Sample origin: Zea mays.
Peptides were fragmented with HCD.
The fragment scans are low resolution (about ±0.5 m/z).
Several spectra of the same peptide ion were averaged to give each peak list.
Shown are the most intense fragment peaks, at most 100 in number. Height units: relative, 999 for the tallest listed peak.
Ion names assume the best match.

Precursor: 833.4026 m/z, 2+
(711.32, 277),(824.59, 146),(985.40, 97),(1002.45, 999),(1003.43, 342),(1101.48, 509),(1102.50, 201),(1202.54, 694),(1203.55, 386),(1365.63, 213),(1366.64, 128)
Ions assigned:
711.32,y6
1002.45,y8
1101.48,y9
1202.54,y10
1365.63,y11
985.40,y8-NH3
824.59,precursor-H2O++
1003.43,y8 M+1
1102.50,y9 M+1
1203.55,y10 M+1
1366.64,y11 M+1
Likeliest peptide: DNAYTVYQQHLASR
Probability: 0.90
Mods: none; Theoretical neutral mass: 1664.7907 Da; Cleavages seen: 5 of 13